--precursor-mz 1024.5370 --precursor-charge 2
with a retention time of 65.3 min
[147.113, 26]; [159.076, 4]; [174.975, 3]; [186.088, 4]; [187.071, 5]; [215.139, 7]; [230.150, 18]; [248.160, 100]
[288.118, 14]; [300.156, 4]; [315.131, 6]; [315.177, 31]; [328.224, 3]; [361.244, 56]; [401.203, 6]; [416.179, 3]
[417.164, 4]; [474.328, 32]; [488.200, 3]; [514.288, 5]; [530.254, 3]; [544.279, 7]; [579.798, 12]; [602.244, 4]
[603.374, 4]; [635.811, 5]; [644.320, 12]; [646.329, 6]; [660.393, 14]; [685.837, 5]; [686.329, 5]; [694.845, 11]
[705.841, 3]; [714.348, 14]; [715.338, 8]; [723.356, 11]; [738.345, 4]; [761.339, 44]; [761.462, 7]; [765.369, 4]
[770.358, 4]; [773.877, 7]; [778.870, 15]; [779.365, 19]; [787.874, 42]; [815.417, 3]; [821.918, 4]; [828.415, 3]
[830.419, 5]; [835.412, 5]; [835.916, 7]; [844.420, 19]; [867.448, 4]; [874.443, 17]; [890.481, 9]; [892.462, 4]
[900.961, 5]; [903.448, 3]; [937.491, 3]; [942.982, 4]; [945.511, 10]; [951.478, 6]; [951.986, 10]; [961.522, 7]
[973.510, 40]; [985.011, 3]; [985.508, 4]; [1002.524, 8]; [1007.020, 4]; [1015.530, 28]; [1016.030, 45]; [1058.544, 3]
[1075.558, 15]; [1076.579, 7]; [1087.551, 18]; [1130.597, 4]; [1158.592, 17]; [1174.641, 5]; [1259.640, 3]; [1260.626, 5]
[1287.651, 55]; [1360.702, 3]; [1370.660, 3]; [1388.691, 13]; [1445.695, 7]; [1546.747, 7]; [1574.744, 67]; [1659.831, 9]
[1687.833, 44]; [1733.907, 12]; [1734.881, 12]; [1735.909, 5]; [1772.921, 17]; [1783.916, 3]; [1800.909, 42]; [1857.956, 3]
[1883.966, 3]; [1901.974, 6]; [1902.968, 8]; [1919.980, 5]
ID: GTRPSFDLVNAETGEIITK [99%]
Modified residues: none
Molecular formula: C89H146N24O31
Calculated mass: 2047.0586 Da
Matched intensity: 81%
Backbone bonds with an ion: 14 of 18
Source protein: DNA-directed RNA polymerase subunit beta (rpoB, A1B015)
Taxon: Paracoccus denitrificans
Stretches of unproven order: G1-T2, P4-F6, D7-L8
Fragment assignments: 248.160 y2; 1574.744 b15; 361.244 y3; 1016.030 prec-NH3++; 1687.833 b16; 1800.909 b17; 787.874 b15++; 973.510 b9; 474.328 y4; 315.177 b3; 1015.530 prec-H2O++; 147.113 y1; 779.365 b15-NH3++; 844.420 b16++; 1087.551 b10; 230.150 y2-H2O; 874.443 b8; 1772.921 a17; 1158.592 b11; 1075.558 y10; 778.870 b15-H2O++; 288.118 ETG internal; 714.348 b14-H2O++; 660.393 y6; 1388.691 b13; 579.798 b11++; 1733.907 y16; 644.320 b12++; 694.845 b13++; 723.356 b14++; 951.986 b18++ isotope; 945.511 y17++; 1659.831 a16; 890.481 y8; 1902.968 b18 isotope; 835.916 b16-NH3++; 961.522 y9; 544.279 b10++; 1445.695 b14; 215.139 IT internal; 1546.747 a15; 646.329 b6; 315.131 NAE internal; 951.478 b18++; 401.203 TGEI internal; 1901.974 b18; 835.412 b16-H2O++; 686.329 b13-NH3++; 187.071 GE internal; 635.811 b12-NH3++; 900.961 b17++; 685.837 b13-H2O++; 1174.641 y11; 1130.597 a11; 300.156 GEI internal; 417.164 ETGE internal; 942.982 b18-NH3++; 867.448 y16++; 603.374 y5; 186.088 NA internal; 159.076 b2; 328.224 IIT internal; 416.179 NAET internal; 1370.660 b13-H2O; 1058.544 y10-NH3; 1883.966 b18-H2O

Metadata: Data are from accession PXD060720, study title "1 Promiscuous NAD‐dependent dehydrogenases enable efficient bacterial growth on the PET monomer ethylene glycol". Organism of origin: Paracoccus denitrificans SD1. Protease for the digest: trypsin. The peptide ions were fragmented by HCD; the mass spectrometer was Orbitrap Exploris 480.